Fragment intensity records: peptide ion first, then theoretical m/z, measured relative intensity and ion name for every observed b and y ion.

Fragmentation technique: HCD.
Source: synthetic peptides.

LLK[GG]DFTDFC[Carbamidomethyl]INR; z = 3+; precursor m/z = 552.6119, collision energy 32
175.119 / 17 (y1)
227.175 / 16 (b2)
281.642 / 9 (y4++)
289.162 / 25 (y2)
355.176 / 13 (y5++)
402.246 / 61 (y3)
469.313 / 11 (b3)
474.245 / 3 (b7++)
562.277 / 100 (y4)
584.340 / 6 (b4)
709.345 / 60 (y5)
715.330 / 15 (y10++)
731.409 / 10 (b5)
771.872 / 3 (y11++)
824.372 / 48 (y6)
832.456 / 4 (b6)
925.420 / 14 (y7)
947.483 / 15 (b7)
1072.488 / 13 (y8)
1094.552 / 3 (b8)
1187.515 / 10 (y9)

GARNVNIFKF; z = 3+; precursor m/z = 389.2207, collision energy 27
129.066 / 5 (b2)
166.086 / 19 (y1)
200.109 / 3 (b4++)
221.128 / 3 (y3++)
249.643 / 6 (b5++)
277.670 / 7 (y4++)
285.167 / 15 (b3)
294.181 / 85 (y2)
306.664 / 12 (b6++)
363.206 / 3 (b7++)
399.210 / 100 (b4)
441.250 / 100 (y3)
498.278 / 71 (b5)
519.298 / 7 (y8++)
554.334 / 44 (y4)
612.321 / 94 (b6)
668.377 / 21 (y5)
725.405 / 3 (b7)
872.474 / 2 (b8)

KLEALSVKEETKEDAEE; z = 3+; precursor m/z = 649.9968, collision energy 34
148.060 / 100 (y1)
242.186 / 15 (b2)
277.103 / 9 (y2)
371.229 / 9 (b3)
442.266 / 12 (b4)
499.798 / 6 (b9++)
555.350 / 21 (b5)
564.319 / 3 (b10++)
604.270 / 9 (y10++)
614.843 / 6 (b11++)
642.382 / 21 (b6)
697.320 / 3 (y12++)
720.305 / 9 (y6)
741.451 / 26 (b7)
743.412 / 6 (b13++)
789.381 / 6 (y14++)
800.925 / 6 (b14++)
821.352 / 12 (y7)
836.444 / 9 (b15++)
853.902 / 15 (y15++)
900.965 / 6 (b16++)
910.444 / 12 (y16++)
950.395 / 9 (y8)
1079.438 / 21 (y9)
1127.631 / 3 (b10)
1207.532 / 12 (y10)

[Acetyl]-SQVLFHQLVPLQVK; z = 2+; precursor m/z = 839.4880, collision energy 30
147.113 / 14 (y1)
246.181 / 18 (y2)
258.108 / 12 (b2)
357.177 / 44 (b3)
374.240 / 9 (y3)
470.261 / 27 (b4)
487.324 / 3 (y4)
531.327 / 11 (y9++)
547.803 / 2 (b9++)
584.377 / 100 (y5)
604.861 / 6 (y10++)
617.329 / 6 (b5)
661.403 / 8 (y11++)
683.445 / 12 (y6)
710.937 / 5 (y12++)
716.901 / 2 (b12++)
754.388 / 15 (b6)
882.447 / 24 (b7)
924.588 / 13 (y8)
995.531 / 33 (b8)
1061.647 / 24 (y9)
1094.599 / 86 (b9)
1208.715 / 15 (y10)
1304.736 / 8 (b11)
1321.799 / 8 (y11)
1432.795 / 5 (b12)

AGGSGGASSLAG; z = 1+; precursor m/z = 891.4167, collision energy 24
273.119 / 3 (b4)
330.141 / 2 (b5)
387.162 / 8 (b6)
434.225 / 6 (y5)
458.199 / 30 (b7)
505.262 / 7 (y6)
545.231 / 29 (b8)
562.283 / 7 (y7)
619.305 / 10 (y8)
632.263 / 28 (b9)
706.337 / 6 (y9)
745.348 / 91 (b10)
763.358 / 12 (y10)
816.385 / 100 (b11)
820.380 / 2 (y11)

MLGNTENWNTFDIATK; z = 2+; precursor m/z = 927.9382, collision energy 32
147.113 / 40 (y1)
245.132 / 67 (b2)
248.160 / 62 (y2)
302.153 / 28 (b3)
319.198 / 100 (y3)
416.196 / 18 (b4)
432.282 / 63 (y4)
517.244 / 8 (b5)
547.309 / 48 (y5)
646.286 / 7 (b6)
694.377 / 36 (y6)
720.344 / 9 (y12++)
760.329 / 6 (b7)
795.425 / 54 (y7)
909.468 / 94 (y8)
946.409 / 8 (b8)
1095.547 / 88 (y9)
1209.590 / 85 (y10)
1338.632 / 47 (y11)
1439.680 / 25 (y12)
1610.745 / 25 (y14)

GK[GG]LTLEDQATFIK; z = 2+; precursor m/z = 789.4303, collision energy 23
147.113 / 12 (y1)
260.197 / 11 (y2)
300.167 / 44 (b2)
407.265 / 9 (y3)
413.251 / 50 (b3)
508.313 / 7 (y4)
514.298 / 21 (b4)
579.350 / 5 (y5)
627.382 / 24 (b5)
707.409 / 6 (y6)
756.425 / 16 (b6)
760.920 / 14 (y12++)
822.436 / 19 (y7)
871.452 / 5 (b7)
951.478 / 56 (y8)
1064.562 / 43 (y9)
1070.548 / 9 (b9)
1165.610 / 100 (y10)
1171.595 / 7 (b10)
1278.694 / 85 (y11)
1318.664 / 10 (b11)
1431.748 / 13 (b12)

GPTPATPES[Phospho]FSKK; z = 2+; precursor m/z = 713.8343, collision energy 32
147.113 / 20 (y1)
155.081 / 25 (b2)
256.129 / 26 (b3)
275.208 / 2 (y2)
353.182 / 3 (b4)
451.705 / 3 (y7++)
525.267 / 10 (b6)
586.273 / 22 (y10++)
636.797 / 3 (y11++)
685.324 / 100 (y12++)
902.402 / 21 (y7)
1003.450 / 10 (y8)
1171.539 / 20 (y10)

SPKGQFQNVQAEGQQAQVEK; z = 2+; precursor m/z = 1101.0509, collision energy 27
185.092 / 6 (b2)
276.155 / 6 (y2)
313.187 / 15 (b3)
375.224 / 15 (y3)
498.267 / 18 (b5)
503.282 / 9 (y4)
574.320 / 18 (y5)
645.336 / 12 (b6)
702.378 / 9 (y6)
773.394 / 15 (b7)
814.395 / 6 (b15++)
830.437 / 6 (y7)
849.913 / 6 (b16++)
887.458 / 44 (y8)
913.943 / 9 (b17++)
963.477 / 18 (b18++)
986.505 / 35 (b9)
1009.008 / 100 (y18++)
1016.501 / 12 (y9)
1027.998 / 24 (b19++)
1057.535 / 12 (y19++)
1087.538 / 32 (y10)
1114.564 / 21 (b10)
1185.601 / 12 (b11)
1215.596 / 24 (y11)
1314.644 / 32 (b12)
1428.708 / 18 (y13)
1499.724 / 6 (b14)
1556.766 / 12 (y14)
1627.782 / 9 (b15)
1698.819 / 9 (b16)
1703.835 / 12 (y15)
1826.878 / 12 (b17)
1888.915 / 9 (y17)

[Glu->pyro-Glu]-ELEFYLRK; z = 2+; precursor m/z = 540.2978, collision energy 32
147.113 / 43 (y1)
225.123 / 25 (b2)
290.184 / 7 (y4++)
303.214 / 28 (y2)
354.166 / 48 (b3)
363.719 / 32 (y5++)
416.298 / 53 (y3)
428.240 / 22 (y6++)
484.782 / 5 (y7++)
501.234 / 16 (b4)
579.361 / 100 (y4)
726.430 / 66 (y5)
855.472 / 14 (y6)
933.483 / 12 (b7)

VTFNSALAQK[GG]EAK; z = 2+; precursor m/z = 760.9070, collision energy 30
147.113 / 11 (y1)
201.123 / 28 (b2)
218.150 / 13 (y2)
347.193 / 11 (y3)
348.192 / 3 (b3)
451.259 / 2 (y7++)
462.235 / 8 (b4)
530.293 / 6 (y9++)
549.267 / 6 (b5)
587.315 / 10 (y10++)
587.814 / 5 (b10++)
589.330 / 28 (y4)
620.304 / 7 (b6)
652.336 / 15 (b11++)
660.849 / 23 (y11++)
711.373 / 10 (y12++)
717.389 / 30 (y5)
733.388 / 4 (b7)
788.426 / 100 (y6)
804.425 / 2 (b8)
901.510 / 76 (y7)
932.484 / 2 (b9)
972.547 / 60 (y8)
1059.579 / 69 (y9)
1173.622 / 44 (y10)
1174.621 / 20 (b10)
1303.664 / 9 (b11)
1320.691 / 24 (y11)
1421.738 / 3 (y12)

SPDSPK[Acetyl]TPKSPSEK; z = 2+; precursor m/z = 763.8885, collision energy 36
147.113 / 16 (y1)
185.092 / 34 (b2)
276.155 / 13 (y2)
300.119 / 60 (b3)
363.187 / 5 (y3)
387.151 / 25 (b4)
460.240 / 52 (y4)
547.272 / 31 (y5)
570.817 / 46 (y10++)
614.333 / 22 (y11++)
626.314 / 13 (b12++)
675.367 / 4 (y6)
720.372 / 11 (y13++)
755.357 / 6 (b7)
772.420 / 100 (y7)
873.468 / 39 (y8)
1043.573 / 14 (y9)
1140.626 / 53 (y10)
1227.658 / 15 (y11)
1342.685 / 5 (y12)

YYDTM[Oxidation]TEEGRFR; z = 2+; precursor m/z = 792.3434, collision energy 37
175.119 / 100 (y1)
322.187 / 40 (y2)
327.134 / 80 (b2)
397.201 / 40 (y6++)
442.161 / 90 (b3)
447.725 / 40 (y7++)
535.310 / 85 (y4)
543.209 / 25 (b4)
571.767 / 65 (y9++)
664.353 / 55 (y5)
710.812 / 5 (y11++)
793.395 / 20 (y6)
894.443 / 45 (y7)